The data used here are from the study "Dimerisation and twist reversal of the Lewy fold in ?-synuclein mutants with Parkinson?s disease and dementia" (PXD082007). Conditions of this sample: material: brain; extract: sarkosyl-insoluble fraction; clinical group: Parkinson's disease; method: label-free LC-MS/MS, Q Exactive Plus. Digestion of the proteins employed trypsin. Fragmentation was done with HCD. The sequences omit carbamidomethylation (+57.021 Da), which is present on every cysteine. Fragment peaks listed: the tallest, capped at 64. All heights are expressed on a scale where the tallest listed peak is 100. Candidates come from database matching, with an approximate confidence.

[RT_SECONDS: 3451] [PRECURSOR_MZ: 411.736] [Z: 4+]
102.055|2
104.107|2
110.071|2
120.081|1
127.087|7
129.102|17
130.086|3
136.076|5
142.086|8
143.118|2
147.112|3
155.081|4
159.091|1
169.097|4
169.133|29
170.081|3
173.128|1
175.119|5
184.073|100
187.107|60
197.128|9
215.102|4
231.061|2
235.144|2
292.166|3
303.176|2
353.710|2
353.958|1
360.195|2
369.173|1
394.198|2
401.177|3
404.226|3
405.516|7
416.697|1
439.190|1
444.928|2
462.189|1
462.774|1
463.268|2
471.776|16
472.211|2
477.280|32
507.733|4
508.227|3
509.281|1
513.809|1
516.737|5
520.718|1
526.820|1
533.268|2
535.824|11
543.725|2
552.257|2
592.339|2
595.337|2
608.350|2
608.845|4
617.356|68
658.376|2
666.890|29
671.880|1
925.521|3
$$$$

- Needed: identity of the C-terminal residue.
  R, that is, arginine.

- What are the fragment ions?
  y10++ 617.356, a2+ 187.107, y12+++ 477.280, internal VP-CO 169.133, y11++ 666.890, y8++ 471.776, y9++ 535.824, internal VP 197.128, imm Y 136.076, y1+ 175.119, b2+ 215.102, y10-NH3++ 608.845, y3+ 404.226, internal YK 292.166, y8-NH3+ 925.521, y11-NH3++ 658.376, y2+ 303.176, y11+++ 444.928, y10-H2O++ 608.350, y8-NH3++ 463.268, y8-H2O++ 462.774, y9-H2O++ 526.820

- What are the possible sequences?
  DVPVYKPRTLATQR (confidence 0.99)

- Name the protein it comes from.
  Choline dehydrogenase, mitochondrial (CHDH, Q8NE62), residues 581 to 594.

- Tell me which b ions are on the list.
  b2.

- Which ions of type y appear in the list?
  y1, y2, y3, y8, y9, y10, y11 and y12.

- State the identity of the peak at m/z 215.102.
  m/z 215.102 is labelled b2+, which refers to the first 2 residues (DV), charge 1+.